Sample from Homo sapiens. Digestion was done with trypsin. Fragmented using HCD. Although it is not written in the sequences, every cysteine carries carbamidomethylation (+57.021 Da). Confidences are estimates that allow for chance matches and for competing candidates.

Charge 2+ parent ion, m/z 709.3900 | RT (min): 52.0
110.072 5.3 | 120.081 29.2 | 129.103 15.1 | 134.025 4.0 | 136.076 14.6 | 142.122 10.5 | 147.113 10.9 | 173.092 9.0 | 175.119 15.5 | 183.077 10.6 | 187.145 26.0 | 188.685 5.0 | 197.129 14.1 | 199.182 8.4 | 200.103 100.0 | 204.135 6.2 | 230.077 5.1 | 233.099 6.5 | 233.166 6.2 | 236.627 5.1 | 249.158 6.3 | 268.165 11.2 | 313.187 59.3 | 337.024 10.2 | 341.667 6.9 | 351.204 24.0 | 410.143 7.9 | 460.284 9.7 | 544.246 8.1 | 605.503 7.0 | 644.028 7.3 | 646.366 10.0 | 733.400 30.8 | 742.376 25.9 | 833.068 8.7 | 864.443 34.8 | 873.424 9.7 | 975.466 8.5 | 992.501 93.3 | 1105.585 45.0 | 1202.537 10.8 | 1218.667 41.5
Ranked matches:
  AQLIQMSWTALR: very strong, 99%
Modifications: none
Elemental formula: C63H104N18O17S
Calculated monoisotopic mass: 1416.7548 Da
Precursor error: +7.5 ppm
Protein's organism: Homo sapiens
Order not fixed by the main ion series: A1-Q2, T9-L11
Assignments: 175.119 (y1); 460.284 (y4); 646.366 (y5); 733.400 (y6); 864.443 (y7); 992.501 (y8); 1105.585 (y9); 1218.667 (y10); 200.103 (b2); 313.187 (b3); 975.466 (y8-NH3); 183.077 (b2-NH3); 173.092 (int(TA))